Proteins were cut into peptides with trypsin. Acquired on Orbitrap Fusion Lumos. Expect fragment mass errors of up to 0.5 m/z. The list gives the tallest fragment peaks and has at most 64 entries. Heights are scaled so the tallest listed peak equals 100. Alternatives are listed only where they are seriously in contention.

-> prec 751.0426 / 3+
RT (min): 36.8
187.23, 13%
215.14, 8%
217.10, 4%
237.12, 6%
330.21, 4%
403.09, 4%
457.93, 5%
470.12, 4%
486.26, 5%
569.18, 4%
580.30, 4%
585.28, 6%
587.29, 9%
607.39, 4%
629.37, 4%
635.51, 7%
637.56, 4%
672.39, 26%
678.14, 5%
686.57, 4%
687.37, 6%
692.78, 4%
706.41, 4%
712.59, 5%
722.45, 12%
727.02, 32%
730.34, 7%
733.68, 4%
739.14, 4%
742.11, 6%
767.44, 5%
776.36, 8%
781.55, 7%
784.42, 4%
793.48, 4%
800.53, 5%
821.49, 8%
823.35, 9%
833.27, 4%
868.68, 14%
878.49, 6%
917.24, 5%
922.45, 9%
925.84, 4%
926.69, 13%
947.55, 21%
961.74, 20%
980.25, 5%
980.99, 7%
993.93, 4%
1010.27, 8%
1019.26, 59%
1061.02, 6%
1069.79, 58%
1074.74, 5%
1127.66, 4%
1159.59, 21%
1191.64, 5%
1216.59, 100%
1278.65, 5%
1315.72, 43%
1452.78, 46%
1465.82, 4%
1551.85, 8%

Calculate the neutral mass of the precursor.
Applying (m/z − 1.00728) × 3 yields 2250.106 Da.

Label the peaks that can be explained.
187.23: a2
215.14: b2
330.21: b3
580.30: y9(2+)
587.29: b6
672.39: y5
727.02: y12(2+)
767.44: y13-18(2+)
776.36: y13(2+)
800.53: y6
833.27: y14(2+)
868.68: y15(2+)
947.55: y7
961.74: y17(2+)
1019.26: y18(2+)
1069.79: y19(2+)
1159.59: y9
1216.59: y10
1315.72: y11
1452.78: y12
1551.85: y13

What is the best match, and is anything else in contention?
ITDADALVHVGPDFQPWVDR (near certain, 99%)